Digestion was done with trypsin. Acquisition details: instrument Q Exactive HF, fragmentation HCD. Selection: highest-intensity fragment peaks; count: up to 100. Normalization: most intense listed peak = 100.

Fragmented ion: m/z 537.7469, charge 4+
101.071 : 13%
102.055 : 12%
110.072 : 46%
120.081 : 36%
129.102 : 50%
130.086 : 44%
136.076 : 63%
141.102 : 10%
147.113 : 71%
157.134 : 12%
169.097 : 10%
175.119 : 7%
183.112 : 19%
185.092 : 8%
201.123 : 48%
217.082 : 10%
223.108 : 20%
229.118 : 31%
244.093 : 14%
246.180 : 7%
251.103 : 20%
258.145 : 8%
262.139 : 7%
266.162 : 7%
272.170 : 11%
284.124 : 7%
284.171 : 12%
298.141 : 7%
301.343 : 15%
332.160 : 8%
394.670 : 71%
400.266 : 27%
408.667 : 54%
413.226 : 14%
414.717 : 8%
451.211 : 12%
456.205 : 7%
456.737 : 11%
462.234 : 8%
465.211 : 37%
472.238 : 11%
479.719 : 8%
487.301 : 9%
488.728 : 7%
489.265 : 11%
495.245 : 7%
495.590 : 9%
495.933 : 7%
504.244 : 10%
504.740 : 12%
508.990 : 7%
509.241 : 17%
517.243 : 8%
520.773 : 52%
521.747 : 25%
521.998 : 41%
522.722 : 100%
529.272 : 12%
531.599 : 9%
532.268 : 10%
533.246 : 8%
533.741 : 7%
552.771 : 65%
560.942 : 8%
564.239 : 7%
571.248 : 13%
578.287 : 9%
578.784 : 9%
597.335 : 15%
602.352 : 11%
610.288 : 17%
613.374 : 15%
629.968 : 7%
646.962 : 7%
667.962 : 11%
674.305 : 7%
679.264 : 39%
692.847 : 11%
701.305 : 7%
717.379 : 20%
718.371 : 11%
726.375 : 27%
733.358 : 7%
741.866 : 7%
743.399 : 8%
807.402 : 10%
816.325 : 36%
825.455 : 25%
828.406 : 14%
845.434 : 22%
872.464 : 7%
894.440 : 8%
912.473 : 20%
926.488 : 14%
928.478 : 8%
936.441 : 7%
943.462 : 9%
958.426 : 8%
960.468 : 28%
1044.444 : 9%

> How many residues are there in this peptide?
Residue count: 17.

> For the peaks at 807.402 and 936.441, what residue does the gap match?
The gap amounts to 129.039; the matching residue is glutamate (E) at residue mass 129.043.

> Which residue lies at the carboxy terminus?
K = lysine.

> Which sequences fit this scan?
DERYDHLDPAEM[+15.9949]ERVEK [0.99]

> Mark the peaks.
{"102.055": "immonium E", "110.072": "immonium H", "129.102": "y1-H2O", "130.086": "y1-NH3", "136.076": "immonium Y", "147.113": "y1", "217.082": "a2", "258.145": "y2-H2O", "266.162": "y4^2", "284.124": "int. DPA", "298.141": "int. PAE", "408.667": "b6^2", "456.205": "b7-H2O^2", "465.211": "b7^2", "495.245": "y8-H2O^2", "504.244": "y8^2", "508.990": "y16^4", "509.241": "y16^4 13C", "520.773": "y9-CH4SO^2", "521.747": "p-CH4SO^4", "521.998": "p-CH4SO^4 13C", "522.722": "b8^2", "533.246": "p-H2O^4", "552.771": "y9^2", "564.239": "b4", "571.248": "b9^2", "578.287": "y10-CH4SO^2", "578.784": "y10-CH4SO^2 13C", "610.288": "y10^2", "667.962": "b16^3", "679.264": "b5", "743.399": "y6-CH4SO", "807.402": "y6", "816.325": "b6", "936.441": "y7", "1044.444": "b8"}